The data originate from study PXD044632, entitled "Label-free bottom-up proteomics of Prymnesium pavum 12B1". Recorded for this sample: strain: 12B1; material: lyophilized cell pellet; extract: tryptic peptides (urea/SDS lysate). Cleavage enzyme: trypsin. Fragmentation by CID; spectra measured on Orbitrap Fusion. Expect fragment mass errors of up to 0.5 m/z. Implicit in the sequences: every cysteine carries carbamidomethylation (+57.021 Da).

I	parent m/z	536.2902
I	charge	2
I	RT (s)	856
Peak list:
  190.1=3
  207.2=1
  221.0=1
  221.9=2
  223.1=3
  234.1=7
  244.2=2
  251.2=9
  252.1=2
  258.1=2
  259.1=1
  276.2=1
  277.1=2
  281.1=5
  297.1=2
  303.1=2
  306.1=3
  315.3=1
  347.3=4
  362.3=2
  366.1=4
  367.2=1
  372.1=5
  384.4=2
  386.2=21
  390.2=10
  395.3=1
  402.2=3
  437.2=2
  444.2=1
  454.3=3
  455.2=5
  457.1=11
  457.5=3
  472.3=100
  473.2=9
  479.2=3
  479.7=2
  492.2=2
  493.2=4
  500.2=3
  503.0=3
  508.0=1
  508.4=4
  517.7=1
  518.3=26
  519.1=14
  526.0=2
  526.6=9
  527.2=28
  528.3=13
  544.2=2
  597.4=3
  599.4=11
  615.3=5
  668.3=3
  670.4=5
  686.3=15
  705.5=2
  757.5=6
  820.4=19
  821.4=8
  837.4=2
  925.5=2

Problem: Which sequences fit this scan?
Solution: AATASAAAAPAAK
Confidence: confident
Other contenders: none found

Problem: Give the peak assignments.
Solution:
386.2	y4
457.1	y5
528.3	y6
599.4	y7
670.4	y8
757.5	y9
402.2	b5
544.2	b7
615.3	b8
686.3	b9
455.2	b6-H2O
597.4	b8-H2O
668.3	b9-H2O
527.2	precursor-H2O 2+

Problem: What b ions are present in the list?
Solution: b5, b7, b8 and b9.